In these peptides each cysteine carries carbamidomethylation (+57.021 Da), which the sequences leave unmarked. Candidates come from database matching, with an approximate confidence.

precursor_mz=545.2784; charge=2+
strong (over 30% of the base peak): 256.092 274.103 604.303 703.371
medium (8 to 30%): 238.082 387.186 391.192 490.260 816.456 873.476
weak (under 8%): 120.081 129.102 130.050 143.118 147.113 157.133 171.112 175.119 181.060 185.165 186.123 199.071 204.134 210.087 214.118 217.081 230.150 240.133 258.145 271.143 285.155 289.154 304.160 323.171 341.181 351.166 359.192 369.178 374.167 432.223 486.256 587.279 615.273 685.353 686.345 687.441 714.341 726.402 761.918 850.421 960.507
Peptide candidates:
  [Acetyl]-SSGIVNVSER	0.99
Chemical formula: C44H76N14O18
Precursor error: -3.6 ppm
Protein match: G-protein coupled receptor 52 (GPR52, Q9Y2T5)
Location: 15-24
Organism: Homo sapiens
Measured neutral mass: 1088.542 Da
Annotation: b_1 = 130.050 | int(GI-CO) = 143.118 | int(GI) = 171.112 | y_1 = 175.119 | int(VN-CO) = 186.123 | b_2-H2O = 199.071 | int(VN) = 214.118 | b_2 = 217.081 | int(SGI-H2O) = 240.133 | b_3-H2O = 256.092 | int(SGI) = 258.145 | b_3 = 274.103 | y_2 = 304.160 | a_4 = 359.192 | b_4-H2O = 369.178 | y_3-NH3 = 374.167 | b_4 = 387.186 | y_3 = 391.192 | b_5 = 486.256 | y_4 = 490.260 | y_5-NH3 = 587.279 | y_5 = 604.303 | y_6-NH3 = 686.345 | y_6 = 703.371 | y_7 = 816.456 | y_8 = 873.476 | y_9 = 960.507

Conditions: In terms of species, the sample is from Homo sapiens. Fragmentation mode: HCD.